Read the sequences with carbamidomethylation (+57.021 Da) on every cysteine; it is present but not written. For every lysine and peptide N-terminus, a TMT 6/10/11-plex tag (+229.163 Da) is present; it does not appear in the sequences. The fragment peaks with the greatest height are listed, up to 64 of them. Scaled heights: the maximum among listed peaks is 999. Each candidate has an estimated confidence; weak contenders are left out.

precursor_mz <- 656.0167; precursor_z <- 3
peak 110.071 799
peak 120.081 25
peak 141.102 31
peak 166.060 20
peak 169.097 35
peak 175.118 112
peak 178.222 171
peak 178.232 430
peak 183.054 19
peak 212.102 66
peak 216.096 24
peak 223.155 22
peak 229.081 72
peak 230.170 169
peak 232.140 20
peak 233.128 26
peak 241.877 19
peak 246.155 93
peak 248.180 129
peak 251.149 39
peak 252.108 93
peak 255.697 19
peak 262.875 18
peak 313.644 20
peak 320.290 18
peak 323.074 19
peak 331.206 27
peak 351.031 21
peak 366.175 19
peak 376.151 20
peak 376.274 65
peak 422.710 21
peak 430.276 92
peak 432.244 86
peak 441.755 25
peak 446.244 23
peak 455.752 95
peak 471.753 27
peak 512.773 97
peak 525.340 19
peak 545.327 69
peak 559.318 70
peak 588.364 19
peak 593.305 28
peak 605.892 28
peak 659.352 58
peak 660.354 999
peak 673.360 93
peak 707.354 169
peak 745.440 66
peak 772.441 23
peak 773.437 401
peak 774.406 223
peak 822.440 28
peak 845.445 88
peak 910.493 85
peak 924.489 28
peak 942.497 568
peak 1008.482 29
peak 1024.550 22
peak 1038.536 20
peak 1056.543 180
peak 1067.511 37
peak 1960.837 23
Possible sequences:
- W[+15.9949]IDIHNPATNEVVGR	0.90
PTMs: oxidation on W1
Elemental formula: C84[13C]4H137N24[15N]O26
Mass error: +0.6 ppm
Cleavages seen: 14 of 14
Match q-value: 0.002
Protein: Methylmalonate-semialdehyde/malonate-semialdehyde dehydrogenase [acylating], mitochondrial (Aldh6a1, Q02253)
Protein positions: 56-70
Measured neutral mass: 1965.028 Da
Stretches of unproven order: none
Fragment annotation:
peak 110.071 799 (Imm-H)
peak 120.081 25 (?)
peak 141.102 31 (internal-PA-28)
peak 166.060 20 (?)
peak 169.097 35 (internal-PA)
peak 175.118 112 (y1)
peak 178.222 171 (?)
peak 178.232 430 (?)
peak 183.054 19 (?)
peak 212.102 66 (internal-NP)
peak 216.096 24 (internal-TN)
peak 223.155 22 (internal-IH-28)
peak 229.081 72 (?)
peak 230.170 169 (intact tag)
peak 232.140 20 (y2)
peak 233.128 26 (?)
peak 241.877 19 (?)
peak 246.155 93 (?)
peak 248.180 129 (?)
peak 251.149 39 (internal-IH)
peak 252.108 93 (internal-HN)
peak 255.697 19 (?)
peak 262.875 18 (?)
peak 313.644 20 (?)
peak 320.290 18 (?)
peak 323.074 19 (?)
peak 331.206 27 (y3)
peak 351.031 21 (?)
peak 366.175 19 (internal-DIH)
peak 376.151 20 (?)
peak 376.274 65 (?)
peak 422.710 21 (?)
peak 430.276 92 (y4)
peak 432.244 86 (b1)
peak 441.755 25 (?)
peak 446.244 23 (?)
peak 455.752 95 (b5^2)
peak 471.753 27 (y9^2)
peak 512.773 97 (b6^2)
peak 525.340 19 (?)
peak 545.327 69 (b2)
peak 559.318 70 (y5)
peak 588.364 19 (?)
peak 593.305 28 (?)
peak 605.892 28 (?)
peak 659.352 58 (?)
peak 660.354 999 (b3)
peak 673.360 93 (y6)
peak 707.354 169 (?)
peak 745.440 66 (a4)
peak 772.441 23 (?)
peak 773.437 401 (b4)
peak 774.406 223 (y7)
peak 822.440 28 (?)
peak 845.445 88 (y8)
peak 910.493 85 (b5)
peak 924.489 28 (y9-18)
peak 942.497 568 (y9)
peak 1008.482 29 (?)
peak 1024.550 22 (?)
peak 1038.536 20 (y10-18)
peak 1056.543 180 (y10)
peak 1067.511 37 (?)
peak 1960.837 23 (?)

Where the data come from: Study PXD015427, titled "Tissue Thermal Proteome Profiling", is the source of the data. This sample is of Rattus norvegicus origin. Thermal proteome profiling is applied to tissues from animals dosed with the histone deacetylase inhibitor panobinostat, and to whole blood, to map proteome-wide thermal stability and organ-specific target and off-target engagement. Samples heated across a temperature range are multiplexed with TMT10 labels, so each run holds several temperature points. Protein cleavage by trypsin. The instrument in this experiment was Q Exactive; ions were fragmented by HCD.